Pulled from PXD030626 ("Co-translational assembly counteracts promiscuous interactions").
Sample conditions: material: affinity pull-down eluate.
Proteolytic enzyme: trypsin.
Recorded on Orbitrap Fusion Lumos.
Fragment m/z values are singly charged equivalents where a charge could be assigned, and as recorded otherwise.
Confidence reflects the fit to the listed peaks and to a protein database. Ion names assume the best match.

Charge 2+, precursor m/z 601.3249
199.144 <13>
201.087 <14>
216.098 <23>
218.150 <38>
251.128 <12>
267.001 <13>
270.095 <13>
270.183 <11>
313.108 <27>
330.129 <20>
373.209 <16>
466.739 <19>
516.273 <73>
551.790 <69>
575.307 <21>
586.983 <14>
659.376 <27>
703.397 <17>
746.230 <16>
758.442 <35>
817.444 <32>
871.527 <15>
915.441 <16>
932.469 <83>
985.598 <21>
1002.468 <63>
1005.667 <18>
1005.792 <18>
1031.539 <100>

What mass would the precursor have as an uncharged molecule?
1200.635 Da, from (m/z − 1.00728) × 2.

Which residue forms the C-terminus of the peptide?
Lysine, K.

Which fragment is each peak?
  218.150 y2
  575.307 y5
  703.397 y6
  817.444 y7
  932.469 y8
  466.739 y8^2
  1031.539 y9
  516.273 y9^2
  551.790 y10^2
  270.183 b3
  915.441 y8-NH3
  201.087 internal EA
  330.129 internal EEA

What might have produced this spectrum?
VAVDNKVEEAK 99%

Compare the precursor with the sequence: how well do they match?
m/z calculated: 601.3248. Resulting error: +0.2 ppm.

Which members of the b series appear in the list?
b3.

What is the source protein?
Actin cytoskeleton-regulatory complex protein PAN1 (PAN1, P32521), residues 1290 to 1300.

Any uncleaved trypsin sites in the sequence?
Total missed: 1 (after K6).